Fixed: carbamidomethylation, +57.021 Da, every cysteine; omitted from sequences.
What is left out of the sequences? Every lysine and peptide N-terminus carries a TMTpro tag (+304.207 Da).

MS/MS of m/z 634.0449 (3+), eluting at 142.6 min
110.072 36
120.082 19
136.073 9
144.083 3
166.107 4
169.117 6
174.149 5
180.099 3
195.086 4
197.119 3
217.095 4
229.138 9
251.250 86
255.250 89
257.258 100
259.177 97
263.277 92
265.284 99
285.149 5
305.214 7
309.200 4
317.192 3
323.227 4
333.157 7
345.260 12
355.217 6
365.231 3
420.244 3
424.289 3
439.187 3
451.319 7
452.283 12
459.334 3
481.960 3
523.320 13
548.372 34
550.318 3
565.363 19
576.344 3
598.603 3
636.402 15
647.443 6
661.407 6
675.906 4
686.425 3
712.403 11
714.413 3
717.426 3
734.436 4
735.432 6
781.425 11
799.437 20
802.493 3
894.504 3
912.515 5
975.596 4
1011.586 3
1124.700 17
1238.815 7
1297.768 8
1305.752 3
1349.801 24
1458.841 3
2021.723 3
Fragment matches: 451.319 (y1), 548.372 (y2), 647.443 (y3), 452.283 (b1), 565.363 (b2), 712.403 (b3), 799.437 (b4), 912.515 (b5), 1011.586 (b6), 735.432 (b4-CH4SO), 781.425 (b4-H2O), 894.504 (b5-H2O), 424.289 (a1), 120.082 (F immonium), 305.214 (intact tag)
Likeliest peptide: FLM[+15.9949]SLVNQVPK - very high, 99%
Elemental formula: C75[13C]14H148N16[15N]4O22S | Theoretical neutral mass: 1899.1149 Da | Matched intensity: 16% | Backbone bonds with an ion: 9 of 10 | Taxon: Cricetulus griseus

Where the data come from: The sample analysed here came from Cricetulus griseus. Experimental condition: run type: fraction series; strain: CHO-K1 GS; material: cells; extract: tryptic peptides, high pH reversed-phase fraction; fraction: fraction 4. Proteolysis was carried out with trypsin. Tandem mass spectra were obtained on timsTOF Pro.